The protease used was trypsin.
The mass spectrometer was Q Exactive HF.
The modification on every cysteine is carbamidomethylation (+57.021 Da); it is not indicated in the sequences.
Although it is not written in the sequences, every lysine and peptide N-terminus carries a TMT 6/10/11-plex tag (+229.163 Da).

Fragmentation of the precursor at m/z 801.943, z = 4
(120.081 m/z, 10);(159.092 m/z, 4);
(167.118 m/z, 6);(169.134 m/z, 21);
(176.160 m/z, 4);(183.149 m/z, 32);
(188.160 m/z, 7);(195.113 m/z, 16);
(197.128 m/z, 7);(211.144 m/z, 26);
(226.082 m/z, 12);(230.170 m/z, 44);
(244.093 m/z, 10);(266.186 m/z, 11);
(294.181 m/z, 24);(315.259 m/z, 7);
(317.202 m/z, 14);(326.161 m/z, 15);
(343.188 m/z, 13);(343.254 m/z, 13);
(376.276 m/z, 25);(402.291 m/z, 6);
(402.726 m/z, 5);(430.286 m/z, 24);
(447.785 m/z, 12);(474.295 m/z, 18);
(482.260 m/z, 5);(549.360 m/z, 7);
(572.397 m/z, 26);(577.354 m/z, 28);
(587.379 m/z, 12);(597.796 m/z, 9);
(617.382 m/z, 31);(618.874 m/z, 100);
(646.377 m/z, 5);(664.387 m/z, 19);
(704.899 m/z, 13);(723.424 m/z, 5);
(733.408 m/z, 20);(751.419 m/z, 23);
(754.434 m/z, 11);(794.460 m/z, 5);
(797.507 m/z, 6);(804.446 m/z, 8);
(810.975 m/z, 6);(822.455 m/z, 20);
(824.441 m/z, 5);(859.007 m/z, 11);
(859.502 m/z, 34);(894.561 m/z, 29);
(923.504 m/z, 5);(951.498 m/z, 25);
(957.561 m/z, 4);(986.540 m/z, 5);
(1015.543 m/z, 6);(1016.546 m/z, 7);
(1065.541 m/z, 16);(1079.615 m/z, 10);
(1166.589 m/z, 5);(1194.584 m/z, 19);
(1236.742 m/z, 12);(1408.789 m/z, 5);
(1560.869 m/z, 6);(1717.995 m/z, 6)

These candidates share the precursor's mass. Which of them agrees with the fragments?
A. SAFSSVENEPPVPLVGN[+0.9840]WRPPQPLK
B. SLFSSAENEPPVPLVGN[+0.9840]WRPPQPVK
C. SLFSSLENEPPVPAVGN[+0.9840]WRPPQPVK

B

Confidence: secure
Ion assignments: {"F immonium": 120.081, "W immonium": 159.092, "PP-CO internal": 167.118, "PV-CO internal": 169.134, "PL-CO internal": 183.149, "PP internal": 195.113, "PV internal": 197.128, "PL internal": 211.144, "EN-H2O internal": 226.082, "cleaved tag": 230.170, "EN internal": 244.093, "PPV internal": 294.181, "b1+": 317.202, "WR internal": 343.188, "y1+": 376.276, "a2+": 402.291, "b2+": 430.286, "y6++": 447.785, "PLVGN[+0.9840] internal": 482.260, "a3+": 549.360, "y3+": 572.397, "b3+": 577.354, "y8++": 618.874, "b4-H2O+": 646.377, "b4+": 664.387, "y10++": 704.899, "a5+": 723.424, "b5-H2O+": 733.408, "b5+": 751.419, "y11++": 754.434, "a6+": 794.460, "y5+": 797.507, "b6-H2O+": 804.446, "y12++": 810.975, "b6+": 822.455, "y13++": 859.502, "y6+": 894.561, "a7+": 923.504, "b7+": 951.498, "y15++": 957.561, "b8+": 1065.541, "a9+": 1166.589, "b9+": 1194.584, "y8+": 1236.742, "y10+": 1408.789, "y13+": 1717.995}